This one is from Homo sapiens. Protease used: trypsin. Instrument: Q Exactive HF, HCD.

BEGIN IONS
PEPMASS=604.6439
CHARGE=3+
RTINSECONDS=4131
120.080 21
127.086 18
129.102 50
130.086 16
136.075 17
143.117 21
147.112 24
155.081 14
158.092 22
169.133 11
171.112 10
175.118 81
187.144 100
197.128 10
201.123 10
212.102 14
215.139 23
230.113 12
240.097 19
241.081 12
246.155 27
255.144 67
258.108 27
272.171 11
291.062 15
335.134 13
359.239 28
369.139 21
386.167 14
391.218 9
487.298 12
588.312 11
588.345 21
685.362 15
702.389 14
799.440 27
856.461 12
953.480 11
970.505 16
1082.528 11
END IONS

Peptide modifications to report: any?
No modification to report.

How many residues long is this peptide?
16 residues.

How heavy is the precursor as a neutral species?
(m/z − 1.00728) × 3 = 1810.910 Da.

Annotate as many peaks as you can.
| m/z | ion |
|---|---|
| 175.12 | y1 +R |
| 246.16 | y2 +A |
| 359.24 | y3 +L |
| 487.30 | y4 +Q |
| 588.35 | y5 +T |
| 702.39 | y6 +N |
| 799.44 | y7 +P |
| 856.46 | y8 +G |
| 970.51 | y9 +N |
| 215.14 | b2 +TL |
| 158.09 | y1-17 |
| 685.36 | y6-17 |
| 391.22 | y7-18^2 |
| 953.48 | y9-17 |
| 1082.53 | y10-17 |
| 197.13 | b2-18 |
| 187.14 | a2 |
| 127.09 | int. GP-28 |
| 155.08 | int. GP |
| 212.10 | int. PN |
| 230.11 | int. TQ |
| 240.10 | int. QE-18 |
| 258.11 | int. QE |
| 386.17 | int. QEQ |

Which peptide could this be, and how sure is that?
- TLQEQLENGPNTQLAR [very high]

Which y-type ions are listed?
y1, y2, y3, y4, y5, y6, y7, y8 and y9.